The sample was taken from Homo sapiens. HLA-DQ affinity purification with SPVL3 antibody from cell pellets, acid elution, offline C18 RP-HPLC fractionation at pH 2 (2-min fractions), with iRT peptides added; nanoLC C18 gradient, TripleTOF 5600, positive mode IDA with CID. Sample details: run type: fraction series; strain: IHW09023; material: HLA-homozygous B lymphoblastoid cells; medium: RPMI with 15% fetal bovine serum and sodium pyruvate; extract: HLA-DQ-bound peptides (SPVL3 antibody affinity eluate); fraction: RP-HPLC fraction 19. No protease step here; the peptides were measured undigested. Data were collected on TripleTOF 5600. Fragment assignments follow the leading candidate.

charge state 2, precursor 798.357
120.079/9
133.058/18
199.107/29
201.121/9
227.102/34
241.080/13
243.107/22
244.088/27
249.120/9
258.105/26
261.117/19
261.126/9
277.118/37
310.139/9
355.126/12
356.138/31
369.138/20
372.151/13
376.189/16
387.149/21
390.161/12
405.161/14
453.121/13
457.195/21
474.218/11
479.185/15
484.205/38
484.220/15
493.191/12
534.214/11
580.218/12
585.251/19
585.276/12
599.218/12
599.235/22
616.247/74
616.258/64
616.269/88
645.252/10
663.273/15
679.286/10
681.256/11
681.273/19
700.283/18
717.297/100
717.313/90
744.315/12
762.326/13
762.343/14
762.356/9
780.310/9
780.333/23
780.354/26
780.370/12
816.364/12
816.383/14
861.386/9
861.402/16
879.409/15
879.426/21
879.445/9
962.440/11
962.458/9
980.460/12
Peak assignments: 717.297 y(6); 616.258 y(5); 484.205 internal PEEQ; 244.088 y(2)-17; 258.105 b(3)-18; 780.333 b(7); 243.107 y(2)-18; 599.235 y(5)-17; 387.149 b(4)-18; 457.195 internal TPEE; 681.273 b(6); 261.117 y(2); 700.283 y(6)-17; 133.058 y(1); 376.189 internal FEV; 861.402 b(8)-18; 879.409 b(8); 663.273 b(6)-18; 405.161 b(4); 762.326 b(7)-18; 372.151 y(3)-18; 390.161 y(3); 980.460 b(9); 816.364 y(7); 493.191 internal SEFE; 962.440 b(9)-18; 534.214 b(5)-18; 120.079 immonium F
Candidate: TSSEFEVVTPEEQN (firm)
Theoretical neutral mass: 1594.6999 Da
Matched intensity: 45%
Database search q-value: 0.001
Organism: Homo sapiens
Order taken from the database: T1-E4, F5-E6, P10-E11